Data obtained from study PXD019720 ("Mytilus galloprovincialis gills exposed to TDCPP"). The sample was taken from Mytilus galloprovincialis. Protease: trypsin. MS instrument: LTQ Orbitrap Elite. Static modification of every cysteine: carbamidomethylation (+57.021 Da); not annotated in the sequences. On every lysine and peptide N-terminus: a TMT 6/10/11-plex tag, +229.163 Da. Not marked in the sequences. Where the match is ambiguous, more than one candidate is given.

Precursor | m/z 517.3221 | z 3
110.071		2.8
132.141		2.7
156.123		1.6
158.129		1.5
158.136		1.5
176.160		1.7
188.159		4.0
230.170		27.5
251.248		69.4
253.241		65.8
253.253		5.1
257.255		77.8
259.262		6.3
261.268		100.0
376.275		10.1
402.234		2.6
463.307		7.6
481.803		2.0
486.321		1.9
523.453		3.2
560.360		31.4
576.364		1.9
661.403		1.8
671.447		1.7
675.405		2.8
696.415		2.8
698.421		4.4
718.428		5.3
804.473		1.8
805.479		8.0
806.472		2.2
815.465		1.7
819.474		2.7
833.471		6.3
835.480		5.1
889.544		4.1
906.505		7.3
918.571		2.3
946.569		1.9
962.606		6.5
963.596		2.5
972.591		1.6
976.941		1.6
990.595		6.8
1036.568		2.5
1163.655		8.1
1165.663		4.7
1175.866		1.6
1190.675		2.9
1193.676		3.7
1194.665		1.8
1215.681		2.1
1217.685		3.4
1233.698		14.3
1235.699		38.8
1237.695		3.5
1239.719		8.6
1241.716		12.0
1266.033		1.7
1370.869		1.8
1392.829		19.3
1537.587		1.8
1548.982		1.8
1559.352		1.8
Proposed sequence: GKSTGTPSK [90%]
Modifications: only the fixed ones
Calculated mass: 1548.9444 Da
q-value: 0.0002
Protein: Endonuclease/exonuclease/phosphatase domain-containing protein (MGAL_10B017030, A0A8B6C964)
Taxon: Mytilus galloprovincialis
Precursor neutral mass: 1548.944 Da
Order not shown by the fragments: G1-K2
Peak assignments: 376.275 -> y(1); 463.307 -> y(2); 560.360 -> y(3); 661.403 -> y(4); 718.428 -> y(5); 819.474 -> y(6); 906.505 -> y(7); 889.544 -> b(5); 990.595 -> b(6); 972.591 -> b(6)-H2O; 962.606 -> a(6); 230.170 -> cleaved tag